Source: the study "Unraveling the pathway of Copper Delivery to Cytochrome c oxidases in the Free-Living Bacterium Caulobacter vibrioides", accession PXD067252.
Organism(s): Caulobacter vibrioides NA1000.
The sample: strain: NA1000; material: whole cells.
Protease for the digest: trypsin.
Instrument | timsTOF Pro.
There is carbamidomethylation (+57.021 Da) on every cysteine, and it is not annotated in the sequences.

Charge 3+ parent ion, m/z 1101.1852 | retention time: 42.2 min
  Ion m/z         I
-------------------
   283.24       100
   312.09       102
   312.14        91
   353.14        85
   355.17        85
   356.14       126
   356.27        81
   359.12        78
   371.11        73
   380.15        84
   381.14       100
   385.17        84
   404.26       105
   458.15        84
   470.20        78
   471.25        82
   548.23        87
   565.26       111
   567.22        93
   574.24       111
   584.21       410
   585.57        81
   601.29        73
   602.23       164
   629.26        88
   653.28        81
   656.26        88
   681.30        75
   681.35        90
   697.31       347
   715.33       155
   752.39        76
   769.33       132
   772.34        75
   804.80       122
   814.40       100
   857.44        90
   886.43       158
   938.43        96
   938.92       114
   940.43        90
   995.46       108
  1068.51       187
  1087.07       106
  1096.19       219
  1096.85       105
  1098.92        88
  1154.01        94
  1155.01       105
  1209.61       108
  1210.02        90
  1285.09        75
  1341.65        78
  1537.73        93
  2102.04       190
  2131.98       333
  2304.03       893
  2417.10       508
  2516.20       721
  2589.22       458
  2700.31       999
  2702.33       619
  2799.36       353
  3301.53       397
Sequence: GEDNSVIAVIGDGSLGAGMAYEAM[+15.9949]NAATDTTKR - low; GEDNSVIAVIGDGSLGAGM[+15.9949]AYEAMNAATDTTKR - very low
Localization is not certain.
From protein: 1-deoxy-D-xylulose-5-phosphate synthase (dxs, B8GXC4)
Position in protein: 138-170
Species: Caulobacter vibrioides
Neutral mass: 3300.534 Da
Peak annotations (top candidate): 2700.31: y27 | 2304.03: y23 | 2516.20: y25 | 2417.10: y24 | 3301.53: p | 2799.36: y28 | 697.31: b7-H2O | 2131.98: y21 | 602.23: b6 | 715.33: b7 | 769.33: b8-NH3 | 404.26: y3 | 1537.73: b17-H2O | 359.12: EDN internal | 1341.65: y27-H2O²⁺ | 1285.09: y26-H2O²⁺